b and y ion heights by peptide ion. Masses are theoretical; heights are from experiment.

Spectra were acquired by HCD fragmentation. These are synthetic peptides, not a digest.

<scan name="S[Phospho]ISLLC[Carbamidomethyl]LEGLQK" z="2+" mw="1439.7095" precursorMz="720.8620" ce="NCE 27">
<mz>847.434 960.518 1160.634 445.277 1073.602 687.404 368.122 281.090 574.320 147.113 275.171 481.206 580.821 480.763 594.290 388.255 537.305</mz>
<rel_int>1000 850 430 300 290 260 210 200 200 110 90 80 70 60 50 40 30</rel_int>
<label>"y7" "y8" "y10" "y4" "y9" "y6" "b3" "b2" "y5" "y1" "y2" "b4" "y10++" "y8++" "b5" "y3" "y9++"</label>
</scan>

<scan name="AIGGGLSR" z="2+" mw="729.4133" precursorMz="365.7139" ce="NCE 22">
<mz>546.299 185.128 489.278 330.195 432.257 175.119 242.150 262.151</mz>
<rel_int>1000 170 60 40 20 10 10 10</rel_int>
<label>"y6" "b2" "y5" "y7++" "y4" "y1" "b3" "y2"</label>
</scan>

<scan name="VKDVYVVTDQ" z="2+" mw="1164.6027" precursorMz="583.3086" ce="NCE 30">
<mz>147.076 704.398 262.103 803.466 363.151 462.219 605.329 442.266 1019.541 343.198 904.514 228.171 561.288</mz>
<rel_int>1000 490 480 290 230 210 190 150 130 70 70 60 40</rel_int>
<label>"y1" "b6" "y2" "b7" "y3" "y4" "b5" "b4" "b9" "b3" "b8" "b2" "y5"</label>
</scan>

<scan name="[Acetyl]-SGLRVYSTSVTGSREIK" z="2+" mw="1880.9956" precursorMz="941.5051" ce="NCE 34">
<mz>811.910 456.257 747.389 300.155 868.452 1327.685 1164.622 1092.568 147.113 718.388 1426.754 260.197 976.542 993.500 790.442 555.325 1193.616 689.394 539.299 906.468 1077.590 848.473 545.341 889.510 632.373</mz>
<rel_int>1000 990 970 930 720 720 570 530 490 460 460 430 410 370 350 320 300 290 270 270 250 160 150 140 130</rel_int>
<label>"b15++" "b4" "b14++" "b3" "b16++" "y12" "y11" "b10" "y1" "b6" "y13" "y2" "y9" "b9" "y7" "b5" "b11" "y6" "y10++" "b8" "y10" "y15++" "y4" "y8" "y5"</label>
</scan>

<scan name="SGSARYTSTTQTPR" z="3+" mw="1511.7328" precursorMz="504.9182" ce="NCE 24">
<mz>501.278 602.326 684.847 373.219 713.358 703.373 301.666 810.374 911.422 641.331 723.342 790.405 145.061 272.172 175.119 251.143 352.190 362.175 605.812 1012.469 232.093 506.738 622.294 405.691</mz>
<rel_int>1000 620 590 470 290 240 230 230 220 210 190 190 170 160 100 100 100 100 80 50 40 40 40 30</rel_int>
<label>"y4" "y5" "y12++" "y3" "y13++" "y6" "y5++" "b8" "b9" "y11++" "b7" "y7" "b2" "y2" "y1" "y4++" "y6++" "b7++" "y10++" "b10" "b3" "b10++" "b6" "b8++"</label>
</scan>

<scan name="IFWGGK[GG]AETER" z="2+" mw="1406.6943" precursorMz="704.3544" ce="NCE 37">
<mz>961.470 1147.549 605.289 904.448 175.119 405.209 534.252 847.427 261.160 1294.617 424.217 574.278 481.239 504.261 304.162 452.728</mz>
<rel_int>1000 520 320 240 170 110 110 110 80 80 60 50 30 30 20 20</rel_int>
<label>"y8" "y9" "y5" "y7" "y1" "y3" "y4" "y6" "b2" "y10" "y6++" "y9++" "y8++" "b4" "y2" "y7++"</label>
</scan>

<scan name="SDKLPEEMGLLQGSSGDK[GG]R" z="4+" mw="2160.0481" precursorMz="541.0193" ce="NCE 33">
<mz>820.391 417.257 444.245 799.383 676.337 948.449 465.715 763.369 589.305 670.341 531.270 987.445 226.117 474.728 532.284 616.323 1100.529 175.119 746.365 1061.533 331.161 338.672 400.195 671.340 930.424 203.066 335.674 382.188 494.226 681.843 410.699 550.768 607.310 209.132 587.812</mz>
<rel_int>1000 410 340 320 310 300 260 250 210 200 170 170 120 110 110 110 80 70 70 70 60 60 60 60 60 50 50 50 50 40 30 30 30 20 20</rel_int>
<label>"y7" "y2" "b4" "b7" "y5" "y8" "b8++" "y6" "y4" "b6" "y9++" "b9" "y5+++" "y8++" "y3" "y11++" "b10" "y1" "y13++" "y9" "b3" "y5++" "b7++" "b12++" "b8" "b2" "b6++" "y6++" "b9++" "y12++" "y7++" "b10++" "b11++" "y2++" "y10++"</label>
</scan>

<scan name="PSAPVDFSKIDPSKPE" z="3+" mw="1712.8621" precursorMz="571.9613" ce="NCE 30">
<mz>245.113 557.293 729.877 185.092 256.129 765.396 808.912 579.295 672.320 567.277 735.385 785.404 148.060 373.208 574.303 452.250 631.817 801.378 457.253 681.351 1000.531 279.150 460.240 500.769 521.782 714.346 913.499 929.473 1147.599 1157.584 1262.626 353.182 671.338</mz>
<rel_int>1000 410 340 210 210 140 140 120 120 100 80 80 70 60 50 40 40 40 30 30 30 20 20 20 20 20 20 20 20 20 20 10 10</rel_int>
<label>"y2" "y5" "y13++" "b2" "b3" "y14++" "y15++" "b11++" "y6" "b6" "b14++" "y7" "y1" "y3" "y10++" "b5" "y11++" "b8" "y8++" "y12++" "y9" "y5++" "y4" "y9++" "b10++" "b7" "y8" "b9" "y10" "b11" "y11" "b4" "b13++"</label>
</scan>